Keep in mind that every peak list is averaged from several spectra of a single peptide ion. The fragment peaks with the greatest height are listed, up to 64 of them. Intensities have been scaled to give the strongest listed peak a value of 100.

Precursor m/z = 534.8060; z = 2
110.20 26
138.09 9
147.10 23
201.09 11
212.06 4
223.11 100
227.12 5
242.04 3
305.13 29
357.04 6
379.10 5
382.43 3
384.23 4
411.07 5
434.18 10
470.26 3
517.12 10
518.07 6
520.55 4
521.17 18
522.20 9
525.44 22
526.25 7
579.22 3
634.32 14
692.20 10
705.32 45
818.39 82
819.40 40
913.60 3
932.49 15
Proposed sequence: HLIAISEGTK (0.99)
Mods: none
Formula: C47H81N13O15
Theoretical neutral mass: 1067.5975 Da
Share of listed intensity explained: 68%
Backbone bonds with an ion: 7 of 9
Order not shown by the fragments: H1-L2, G8-T9
Labelled peaks: 223.11 a2, 818.39 y8, 705.32 y7, 819.40 y8 isotope, 305.13 y3, 147.10 y1, 521.17 y5, 634.32 y6, 434.18 y4, 913.60 y9-H2O

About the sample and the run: Organism of origin: Zea mays. The fragments were produced by HCD. Expect fragment mass errors of up to 0.5 m/z.